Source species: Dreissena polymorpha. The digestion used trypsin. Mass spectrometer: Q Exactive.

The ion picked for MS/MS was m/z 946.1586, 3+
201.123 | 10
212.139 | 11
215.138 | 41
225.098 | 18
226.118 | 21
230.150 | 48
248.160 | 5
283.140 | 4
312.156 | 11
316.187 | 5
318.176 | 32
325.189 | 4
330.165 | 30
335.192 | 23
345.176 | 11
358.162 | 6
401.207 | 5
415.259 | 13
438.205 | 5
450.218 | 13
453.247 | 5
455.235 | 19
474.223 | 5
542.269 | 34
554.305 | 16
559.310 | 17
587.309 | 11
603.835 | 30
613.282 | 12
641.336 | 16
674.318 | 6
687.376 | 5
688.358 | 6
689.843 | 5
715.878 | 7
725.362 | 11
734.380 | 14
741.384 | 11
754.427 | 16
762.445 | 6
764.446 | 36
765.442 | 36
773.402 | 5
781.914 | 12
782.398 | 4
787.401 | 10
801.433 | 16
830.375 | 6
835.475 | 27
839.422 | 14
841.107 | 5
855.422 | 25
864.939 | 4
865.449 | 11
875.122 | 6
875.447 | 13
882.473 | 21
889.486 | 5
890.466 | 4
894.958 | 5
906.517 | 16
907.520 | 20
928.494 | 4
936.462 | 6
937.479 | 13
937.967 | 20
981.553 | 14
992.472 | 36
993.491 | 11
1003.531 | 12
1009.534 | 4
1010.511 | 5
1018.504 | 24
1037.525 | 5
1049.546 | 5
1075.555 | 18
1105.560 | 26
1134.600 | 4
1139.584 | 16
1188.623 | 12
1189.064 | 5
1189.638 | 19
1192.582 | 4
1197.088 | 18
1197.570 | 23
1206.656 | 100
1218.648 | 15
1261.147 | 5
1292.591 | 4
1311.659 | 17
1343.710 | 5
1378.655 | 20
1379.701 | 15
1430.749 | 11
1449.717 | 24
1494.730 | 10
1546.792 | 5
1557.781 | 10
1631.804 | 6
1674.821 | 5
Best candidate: TITKDELFTIEDSHPQVQIVSHNGK (very strong, 99%)
PTMs: none
Explained intensity: 41%
Bonds covered: 19 of 24
Protein match: Fascin (DPMN_023724, A0A9D4LMM8)
Location: 245-269
Protein's organism: Dreissena polymorpha
Order not shown by the fragments: T1-I2, F8-T9, P15-Q16, N23-K25
Labelled peaks: b(2) = 215.138, b(3) = 316.187, y(3) = 318.176, internal PQV = 325.189, internal TKD = 345.176, internal DEL = 358.162, y(4)-NH3 = 438.205, internal PQVQ = 453.247, y(4) = 455.235, y(5) = 542.269, b(5) = 559.310, y(11)++ = 603.835, y(6) = 641.336, b(6) = 688.358, y(13)++ = 715.878, y(7) = 754.427, y(14)++ = 773.402, b(7) = 801.433, b(15)-H2O++ = 855.422, y(8)-NH3 = 865.449, y(8) = 882.473, y(17)-NH3++ = 936.462, y(9) = 981.553, y(18)++ = 1018.504, b(9) = 1049.546, y(20)++ = 1139.584, y(11)-NH3 = 1189.638, y(21)++ = 1197.088, y(11) = 1206.656, y(22)++ = 1261.147, y(23)++ = 1311.659, y(12) = 1343.710, y(13) = 1430.749, y(15) = 1674.821